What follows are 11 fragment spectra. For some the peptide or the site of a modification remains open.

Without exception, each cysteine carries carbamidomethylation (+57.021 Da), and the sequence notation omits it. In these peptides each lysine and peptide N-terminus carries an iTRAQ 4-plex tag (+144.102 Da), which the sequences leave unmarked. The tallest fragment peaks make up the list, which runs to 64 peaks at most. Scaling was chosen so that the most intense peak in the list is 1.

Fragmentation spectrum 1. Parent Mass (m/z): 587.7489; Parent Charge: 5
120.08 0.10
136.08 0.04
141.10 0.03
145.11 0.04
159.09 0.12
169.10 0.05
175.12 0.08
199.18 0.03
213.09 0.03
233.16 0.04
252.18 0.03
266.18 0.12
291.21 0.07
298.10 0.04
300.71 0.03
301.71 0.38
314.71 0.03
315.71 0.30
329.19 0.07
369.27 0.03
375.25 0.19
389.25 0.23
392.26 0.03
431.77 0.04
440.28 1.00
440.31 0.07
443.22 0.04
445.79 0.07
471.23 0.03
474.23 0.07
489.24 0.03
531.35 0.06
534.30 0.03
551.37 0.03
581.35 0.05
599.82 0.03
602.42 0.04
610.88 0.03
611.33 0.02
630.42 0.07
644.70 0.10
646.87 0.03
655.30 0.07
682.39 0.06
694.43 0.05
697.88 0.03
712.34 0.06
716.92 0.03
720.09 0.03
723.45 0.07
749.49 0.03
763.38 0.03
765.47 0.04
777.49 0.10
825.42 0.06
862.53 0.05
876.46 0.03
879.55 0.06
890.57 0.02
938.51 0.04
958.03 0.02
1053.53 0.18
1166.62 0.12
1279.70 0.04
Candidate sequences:
1) KNVFIIGATNRPDIIDPAILRPGR - 90%
Molecular formula: C127[13C]6H224N38[15N]2O34 | Share of listed intensity explained: 58% | Protein's organism: Mus musculus
Peak labels:
ion	m/z
y8^2+	440.28
b3^2+	315.71
b4^2+	389.25
b2^2+	266.18
y18^3+	644.70
b4	777.49
immonium F	120.08
y1	175.12
y3	329.19
b3	630.42
b5^2+	445.79
b2	531.35
y19^3+	682.39
y8	879.55
internal-PA	169.10
y5-17	581.35
y6-17	694.43
y8-17	862.53
y8-17^2+	431.77
whole tag	145.11
y7-17	765.47
a3	602.42
a4	749.49
y13^2+	716.92
y20^3+	720.09
internal-PD	213.09
internal-PA-28	141.10
y11^2+	610.88
internal-PAILR	551.37
b5	890.57
y18-17^2+	958.03

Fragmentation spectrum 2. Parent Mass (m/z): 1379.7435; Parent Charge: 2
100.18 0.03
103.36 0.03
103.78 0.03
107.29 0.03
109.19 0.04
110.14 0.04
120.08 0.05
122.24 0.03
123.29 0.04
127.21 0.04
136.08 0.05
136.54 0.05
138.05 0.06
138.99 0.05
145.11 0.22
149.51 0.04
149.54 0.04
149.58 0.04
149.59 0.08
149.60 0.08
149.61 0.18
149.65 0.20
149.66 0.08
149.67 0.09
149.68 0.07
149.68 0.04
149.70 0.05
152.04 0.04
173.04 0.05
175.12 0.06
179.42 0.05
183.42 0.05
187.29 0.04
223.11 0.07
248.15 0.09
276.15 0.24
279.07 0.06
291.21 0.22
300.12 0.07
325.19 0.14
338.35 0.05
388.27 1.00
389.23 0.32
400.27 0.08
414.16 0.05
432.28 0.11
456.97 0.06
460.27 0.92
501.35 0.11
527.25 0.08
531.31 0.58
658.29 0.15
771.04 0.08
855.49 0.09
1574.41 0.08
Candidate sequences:
1) MLAAPINPSDINMIQGNYGLLPK - 90%
Molecular formula: C118[13C]6H204N30[15N]2O34S2 | Share of listed intensity explained: 66% | Protein's organism: Mus musculus
Peak labels:
ion	m/z
y2	388.27
b3	460.27
b4	531.31
b2	389.23
b1	276.15
y1	291.21
whole tag	145.11
internal-PSDINM	658.29
internal-PIN	325.19
a3	432.28
y3	501.35
a1	248.15
b7	855.49
internal-PSDIN	527.25
internal-PSD	300.12
internal-NPSD	414.16
immonium Y	136.08

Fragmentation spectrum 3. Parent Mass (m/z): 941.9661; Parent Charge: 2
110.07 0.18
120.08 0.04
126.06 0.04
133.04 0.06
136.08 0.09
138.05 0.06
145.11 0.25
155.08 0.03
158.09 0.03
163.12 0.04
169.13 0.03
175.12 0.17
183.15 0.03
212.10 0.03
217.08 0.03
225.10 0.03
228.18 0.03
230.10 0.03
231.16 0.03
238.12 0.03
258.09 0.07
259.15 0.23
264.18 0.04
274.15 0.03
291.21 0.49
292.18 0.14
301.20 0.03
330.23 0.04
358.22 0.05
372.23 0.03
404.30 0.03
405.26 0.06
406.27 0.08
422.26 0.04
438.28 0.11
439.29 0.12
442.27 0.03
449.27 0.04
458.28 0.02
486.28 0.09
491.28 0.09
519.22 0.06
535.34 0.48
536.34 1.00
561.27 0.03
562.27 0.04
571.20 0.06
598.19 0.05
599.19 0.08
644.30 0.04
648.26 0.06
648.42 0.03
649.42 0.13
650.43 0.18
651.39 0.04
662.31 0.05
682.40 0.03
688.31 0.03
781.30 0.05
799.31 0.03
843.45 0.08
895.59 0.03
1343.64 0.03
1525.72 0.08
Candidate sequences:
1) NVPCGTSGGVMIYIDR - 60%
2) none of these - 40%
Peak labels:
ion	m/z
whole tag	145.11
b1	259.15
y1	175.12
immonium Y	136.08
y14	1525.72
immonium C(cam)	133.04
b2	358.22
a2	330.23
a1	231.16
y1-17	158.09

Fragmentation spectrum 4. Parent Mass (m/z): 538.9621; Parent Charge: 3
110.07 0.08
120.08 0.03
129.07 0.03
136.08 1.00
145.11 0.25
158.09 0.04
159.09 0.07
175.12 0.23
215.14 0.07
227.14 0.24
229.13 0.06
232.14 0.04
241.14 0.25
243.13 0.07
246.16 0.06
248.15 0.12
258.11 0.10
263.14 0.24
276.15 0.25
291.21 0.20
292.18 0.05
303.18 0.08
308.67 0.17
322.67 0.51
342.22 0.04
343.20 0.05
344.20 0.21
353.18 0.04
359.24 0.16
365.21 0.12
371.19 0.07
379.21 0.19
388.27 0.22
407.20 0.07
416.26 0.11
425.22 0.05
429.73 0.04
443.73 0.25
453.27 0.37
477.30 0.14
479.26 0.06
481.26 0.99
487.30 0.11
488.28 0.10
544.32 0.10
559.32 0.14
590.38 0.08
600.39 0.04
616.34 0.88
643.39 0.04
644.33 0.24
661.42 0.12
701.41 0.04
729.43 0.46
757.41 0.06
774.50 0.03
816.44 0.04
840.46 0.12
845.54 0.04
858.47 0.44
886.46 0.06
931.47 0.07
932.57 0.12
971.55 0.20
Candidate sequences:
1) AQHYLELGAEIAR - 99%
Molecular formula: C69[13C]3H115N20[15N]O21 | Share of listed intensity explained: 72%
Peak labels:
ion	m/z
immonium Y	136.08
b3	481.26
y6	616.34
b4^2+	322.67
y7	729.43
y8	858.47
a3	453.27
whole tag	145.11
b3^2+	241.14
b6^2+	443.73
b4	644.33
y1	175.12
b2	344.20
y9	971.55
b5^2+	379.21
y3	359.24
y5	559.32
y7^2+	365.21
y8-18	840.46
y4	488.28
internal-GAE	258.11
immonium H	110.07
internal-ELGA	371.19
internal-LE	243.13
internal-LE-28	215.14
b6	886.46
b5	757.41
y2-17	229.13
y2	246.16
y8^2+	429.73
y1-17	158.09
y3-17	342.22
internal-GA	129.07

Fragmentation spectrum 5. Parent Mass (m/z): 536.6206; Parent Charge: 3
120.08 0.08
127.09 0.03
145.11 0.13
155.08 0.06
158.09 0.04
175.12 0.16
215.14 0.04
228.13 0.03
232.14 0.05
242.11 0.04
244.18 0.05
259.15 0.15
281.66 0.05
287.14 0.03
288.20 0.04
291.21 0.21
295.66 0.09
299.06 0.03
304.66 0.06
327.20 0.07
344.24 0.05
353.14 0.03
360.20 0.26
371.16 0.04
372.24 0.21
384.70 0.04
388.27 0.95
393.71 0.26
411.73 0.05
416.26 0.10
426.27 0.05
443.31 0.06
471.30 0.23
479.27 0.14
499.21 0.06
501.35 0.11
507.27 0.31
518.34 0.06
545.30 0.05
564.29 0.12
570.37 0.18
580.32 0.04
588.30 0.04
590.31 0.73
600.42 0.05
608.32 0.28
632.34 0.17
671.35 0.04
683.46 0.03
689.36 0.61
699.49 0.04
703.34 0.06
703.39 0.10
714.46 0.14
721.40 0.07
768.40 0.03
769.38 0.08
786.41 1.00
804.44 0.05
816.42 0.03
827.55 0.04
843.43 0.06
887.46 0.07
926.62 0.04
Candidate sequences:
1) SQFTITPGSEQIR - 99%
Molecular formula: C67[13C]3H114N19[15N]O23 | Share of listed intensity explained: 60% | Protein's organism: Mus musculus
Peak labels:
ion	m/z
y7	786.41
b4-18	590.31
y6	689.36
b3	507.27
b4	608.32
b2	360.20
y7^2+	393.71
y5	632.34
y1	175.12
a3	479.27
whole tag	145.11
y3	416.26
b5-18	703.39
immonium F	120.08
y7-17	769.38
y8	887.46
b5	721.40
internal-PG	155.08
internal-PGSEQ	499.21
y4	545.30
b1	232.14
b6-18	804.44
y6-18	671.35
y1-17	158.09
internal-TI	215.14
y2	288.20
y7-18^2+	384.70
internal-PGS	242.11
internal-PGSE	371.16
a4	580.32
y7-18	768.40
internal-PG-28	127.09

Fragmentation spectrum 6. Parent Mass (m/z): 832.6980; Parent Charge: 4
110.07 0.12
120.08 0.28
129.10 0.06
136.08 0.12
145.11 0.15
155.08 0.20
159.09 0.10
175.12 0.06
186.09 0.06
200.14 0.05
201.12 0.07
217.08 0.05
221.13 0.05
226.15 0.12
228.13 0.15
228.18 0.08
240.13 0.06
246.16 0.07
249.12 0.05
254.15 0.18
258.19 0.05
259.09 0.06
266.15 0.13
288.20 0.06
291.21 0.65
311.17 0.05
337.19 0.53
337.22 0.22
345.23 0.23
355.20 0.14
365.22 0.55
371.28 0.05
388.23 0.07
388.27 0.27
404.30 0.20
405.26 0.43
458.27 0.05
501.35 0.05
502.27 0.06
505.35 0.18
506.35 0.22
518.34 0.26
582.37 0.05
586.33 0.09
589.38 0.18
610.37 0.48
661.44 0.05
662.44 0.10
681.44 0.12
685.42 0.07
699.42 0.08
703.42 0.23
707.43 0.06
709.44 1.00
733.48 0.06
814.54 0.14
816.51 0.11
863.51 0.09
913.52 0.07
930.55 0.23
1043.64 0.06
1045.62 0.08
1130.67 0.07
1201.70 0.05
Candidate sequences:
1) TVPPAVPGVTFLSGGQSEEEASINLNAINK - 99%
Molecular formula: C141[13C]6H239N37[15N]2O48 | Share of listed intensity explained: 67%
Peak labels:
ion	m/z
b6	709.44
y1	291.21
internal-VPPA	365.22
b5	610.37
y2	405.26
immonium F	120.08
y3	518.34
b2	345.23
y5	703.42
y7	930.55
internal-PG	155.08
internal-VPG	254.15
y4	589.38
whole tag	145.11
internal-IN	228.13
internal-PGVT	355.20
internal-PPA	266.15
a6	681.44
y6	816.51
b8	863.51
b10-18	1045.62
y9	1130.67
internal-VT	201.12
y2-17	388.23
b1	246.16
y7-17	913.52
internal-PGVTF	502.27
internal-GQ	186.09
internal-EE	259.09
y8	1043.64
internal-SE	217.08
a5	582.37
internal-TF	249.12
internal-TF-28	221.13
y10	1201.70
internal-IN-28	200.14

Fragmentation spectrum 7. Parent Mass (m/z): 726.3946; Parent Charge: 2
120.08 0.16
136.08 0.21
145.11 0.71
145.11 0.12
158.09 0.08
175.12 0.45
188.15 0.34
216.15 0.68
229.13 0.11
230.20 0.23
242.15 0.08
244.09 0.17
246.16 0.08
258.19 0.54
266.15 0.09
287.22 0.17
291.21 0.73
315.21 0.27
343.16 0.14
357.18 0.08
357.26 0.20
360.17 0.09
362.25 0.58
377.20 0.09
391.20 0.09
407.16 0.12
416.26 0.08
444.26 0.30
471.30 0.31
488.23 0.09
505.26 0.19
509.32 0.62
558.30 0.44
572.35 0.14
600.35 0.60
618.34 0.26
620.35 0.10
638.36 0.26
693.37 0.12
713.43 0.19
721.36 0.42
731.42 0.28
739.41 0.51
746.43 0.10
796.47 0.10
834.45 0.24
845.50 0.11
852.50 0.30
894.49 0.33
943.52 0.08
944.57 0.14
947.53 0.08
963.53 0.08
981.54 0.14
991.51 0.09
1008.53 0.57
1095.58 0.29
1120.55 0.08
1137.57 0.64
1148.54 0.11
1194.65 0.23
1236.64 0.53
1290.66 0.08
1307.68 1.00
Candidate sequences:
1) AVENYLIQMAR - 99%
Molecular formula: C61[13C]3H106N17[15N]O18S | Share of listed intensity explained: 51% | Protein's organism: Mus musculus
Peak labels:
ion	m/z
whole tag	145.11
b1	216.15
y9	1137.57
y8	1008.53
y10	1236.64
y1	175.12
b4	558.30
b5	721.36
a1	188.15
y7	894.49
b3	444.26
y6	731.42
b2	315.21
y5	618.34
b6	834.45
immonium Y	136.08
y4	505.26
internal-EN	244.09
a2	287.22
internal-VEN	343.16
a5	693.37
internal-ENY	407.16
y2-17	229.13
y3-17	360.17
y4-17	488.23
y8-17	991.51
internal-NYL	391.20
y3	377.20
y1-17	158.09
b7	947.53
a3	416.26
y9-17	1120.55
y2	246.16
internal-IQ	242.15

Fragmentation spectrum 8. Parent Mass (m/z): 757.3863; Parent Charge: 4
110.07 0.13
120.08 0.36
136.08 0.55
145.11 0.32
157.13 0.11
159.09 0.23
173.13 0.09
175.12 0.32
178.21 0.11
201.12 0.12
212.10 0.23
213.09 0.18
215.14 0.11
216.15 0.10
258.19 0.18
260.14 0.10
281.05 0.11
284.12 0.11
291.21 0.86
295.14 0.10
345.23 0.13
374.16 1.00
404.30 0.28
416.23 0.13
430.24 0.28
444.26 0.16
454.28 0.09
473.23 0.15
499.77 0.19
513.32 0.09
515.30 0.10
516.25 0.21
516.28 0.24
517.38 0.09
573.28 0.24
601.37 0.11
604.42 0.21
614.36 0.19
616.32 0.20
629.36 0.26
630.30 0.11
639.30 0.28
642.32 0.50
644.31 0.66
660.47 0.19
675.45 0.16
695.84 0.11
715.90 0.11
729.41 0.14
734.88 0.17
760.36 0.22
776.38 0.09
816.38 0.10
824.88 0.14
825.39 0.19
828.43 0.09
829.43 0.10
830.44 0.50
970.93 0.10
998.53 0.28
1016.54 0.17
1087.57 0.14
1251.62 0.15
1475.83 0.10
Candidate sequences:
1) AAYDREESPNLEEYEPNTVASLLK - 90%
Molecular formula: C127[13C]6H208N32[15N]2O46 | Share of listed intensity explained: 29% | Protein's organism: Mus musculus
Peak labels:
ion	m/z
y1	291.21
immonium Y	136.08
whole tag	145.11
b10^2+	639.30
y2	404.30
b9-18^2+	573.28
b12^2+	760.36
y4	604.42
b13^2+ isotope	825.39
y5	675.45
b13^2+	824.88
b11^2+	695.84
b13-17^2+	816.38
b15^2+	970.93
b1	216.15
y3	517.38

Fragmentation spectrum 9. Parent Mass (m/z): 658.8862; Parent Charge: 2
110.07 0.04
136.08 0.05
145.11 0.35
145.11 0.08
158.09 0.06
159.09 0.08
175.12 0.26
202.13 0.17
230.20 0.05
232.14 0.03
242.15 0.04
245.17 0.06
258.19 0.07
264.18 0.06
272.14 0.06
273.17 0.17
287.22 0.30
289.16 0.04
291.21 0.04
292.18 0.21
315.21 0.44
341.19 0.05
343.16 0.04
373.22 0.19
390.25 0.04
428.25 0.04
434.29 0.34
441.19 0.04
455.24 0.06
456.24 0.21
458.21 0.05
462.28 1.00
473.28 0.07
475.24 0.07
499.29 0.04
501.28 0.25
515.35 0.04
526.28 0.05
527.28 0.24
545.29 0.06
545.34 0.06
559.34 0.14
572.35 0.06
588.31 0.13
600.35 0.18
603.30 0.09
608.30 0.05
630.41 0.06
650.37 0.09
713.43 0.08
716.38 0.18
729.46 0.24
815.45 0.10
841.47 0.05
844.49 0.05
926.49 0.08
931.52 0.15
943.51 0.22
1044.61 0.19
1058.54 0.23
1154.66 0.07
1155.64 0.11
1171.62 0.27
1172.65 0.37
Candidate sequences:
1) QLSDAISIIGR - 99%
Molecular formula: C54[13C]3H101N16[15N]O18 | Share of listed intensity explained: 22% | Protein's organism: Mus musculus
Peak labels:
ion	m/z
whole tag	145.11
y1	175.12
y7	729.46
y10	1044.61
b1	273.17
y9	931.52
b4	588.31
p-17^2+	650.37
b3	473.28
y5	545.34
y1-17	158.09
a1	245.17
y8	844.49
y2	232.14

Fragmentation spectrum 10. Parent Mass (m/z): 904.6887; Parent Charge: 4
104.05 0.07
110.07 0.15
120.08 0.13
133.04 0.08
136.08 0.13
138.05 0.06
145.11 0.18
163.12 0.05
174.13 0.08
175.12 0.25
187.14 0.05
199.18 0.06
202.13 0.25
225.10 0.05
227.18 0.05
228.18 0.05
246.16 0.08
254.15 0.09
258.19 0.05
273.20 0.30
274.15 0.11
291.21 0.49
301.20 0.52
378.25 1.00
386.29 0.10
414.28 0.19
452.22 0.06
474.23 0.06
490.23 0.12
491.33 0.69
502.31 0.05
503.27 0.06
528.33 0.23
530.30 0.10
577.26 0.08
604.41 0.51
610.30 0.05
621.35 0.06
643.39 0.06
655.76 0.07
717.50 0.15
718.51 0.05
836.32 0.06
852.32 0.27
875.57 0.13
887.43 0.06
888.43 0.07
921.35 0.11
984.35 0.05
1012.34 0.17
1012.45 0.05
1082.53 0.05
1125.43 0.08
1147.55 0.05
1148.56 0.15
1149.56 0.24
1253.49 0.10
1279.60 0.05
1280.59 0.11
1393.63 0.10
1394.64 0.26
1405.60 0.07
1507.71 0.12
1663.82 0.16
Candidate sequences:
1) ESESCDCLQGFQLTHSLGGGTGSGMGTLLISK - 90%
Molecular formula: C145[13C]6H247N41[15N]2O53S3 | Share of listed intensity explained: 54%
Peak labels:
ion	m/z
y2	378.25
y3	491.33
y4	604.41
y1	291.21
y1-18	273.20
b6	852.32
whole tag	145.11
b7	1012.34
y5	717.50
immonium H	110.07
y7	875.57
immonium F	120.08
b3	490.23
b1	274.15
b9	1253.49
a1	246.16
b8	1125.43
immonium C(cam)	133.04
b4	577.26
immonium M	104.05
internal-LL-28	199.18
internal-HS	225.10
a7	984.35
internal-LL	227.18

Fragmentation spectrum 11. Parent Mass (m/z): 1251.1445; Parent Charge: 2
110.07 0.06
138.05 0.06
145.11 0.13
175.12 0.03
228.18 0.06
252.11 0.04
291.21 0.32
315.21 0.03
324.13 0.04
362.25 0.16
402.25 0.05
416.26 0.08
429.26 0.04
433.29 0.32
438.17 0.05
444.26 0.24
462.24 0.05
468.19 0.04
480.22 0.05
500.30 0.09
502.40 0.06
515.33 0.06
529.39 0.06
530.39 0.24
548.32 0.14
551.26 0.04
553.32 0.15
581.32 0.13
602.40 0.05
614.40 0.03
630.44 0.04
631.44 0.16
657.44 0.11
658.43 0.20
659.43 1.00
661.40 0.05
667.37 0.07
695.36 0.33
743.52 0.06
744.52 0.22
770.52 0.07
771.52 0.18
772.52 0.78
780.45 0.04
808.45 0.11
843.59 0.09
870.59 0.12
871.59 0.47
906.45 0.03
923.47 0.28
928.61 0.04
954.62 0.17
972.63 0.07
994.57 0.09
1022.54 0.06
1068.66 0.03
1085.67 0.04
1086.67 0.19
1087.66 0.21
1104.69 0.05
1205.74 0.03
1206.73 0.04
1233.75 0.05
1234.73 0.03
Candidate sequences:
1) LGEHNIDVLEGGEQFIDAEK - 90%
Molecular formula: C104[13C]6H173N27[15N]2O37 | Share of listed intensity explained: 27%
Peak labels:
ion	m/z
b5	695.36
y1	291.21
b7	923.47
b3	444.26
a4	553.32
b4	581.32
whole tag	145.11
b6	808.45
a3	416.26
a5	667.37
b8	1022.54
immonium H	110.07
y2-18	402.25
internal-HNID	480.22
internal-GEHN	438.17
a6	780.45
internal-GEH	324.13
b2	315.21
b7-17	906.45

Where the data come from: Origin (species): Mus musculus. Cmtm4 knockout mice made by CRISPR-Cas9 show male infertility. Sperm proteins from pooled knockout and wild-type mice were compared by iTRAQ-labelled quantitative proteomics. The sample: material: sperm; itraq mix: Cmtm4 knockout and wild type. Protein cleavage by trypsin. Instrument: Q Exactive.